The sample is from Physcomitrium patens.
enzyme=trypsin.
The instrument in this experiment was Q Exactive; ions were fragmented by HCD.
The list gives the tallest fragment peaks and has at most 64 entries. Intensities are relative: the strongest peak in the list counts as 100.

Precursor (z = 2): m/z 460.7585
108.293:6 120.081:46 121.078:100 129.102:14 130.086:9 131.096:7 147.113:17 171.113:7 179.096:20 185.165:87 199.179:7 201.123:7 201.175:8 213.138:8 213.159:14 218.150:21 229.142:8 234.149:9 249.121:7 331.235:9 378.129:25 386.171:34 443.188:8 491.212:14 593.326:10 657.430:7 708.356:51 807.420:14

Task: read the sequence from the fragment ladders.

The 2+ precursor at m/z 460.7585 corresponds to a neutral mass of 919.502 Da.

y series read C-terminus first; origin at water plus a proton (19.018):
y1 147.113: +128.095 = K
y2 218.150: +71.037 = A
y3 331.235: +113.085 = L/I
y5 593.326: +262.091 = a gap that may be D + F, or M + M (this step gives no order)
y6 708.356: +115.030 = D
y7 807.420: +99.064 = V
How far from the last y ion to MH+? 113.09 = L/I

These singly charged ions give only part of the sequence: LVD[262.091 Da]LAK. Read L as L or I.

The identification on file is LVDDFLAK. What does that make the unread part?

DF weighs 262.095, for the gap of 262.091.
The peptide's calculated mass is 919.501 Da.

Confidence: 99%
Interpreted peaks: 120.081 imm F; 129.102 y1-H2O; 130.086 y1-NH3; 147.113 y1; 185.165 a2; 201.123 y2-NH3; 213.159 b2; 218.150 y2; 331.235 y3; 378.129 internal DDF; 491.212 internal DDFL; 593.326 y5; 708.356 y6; 807.420 y7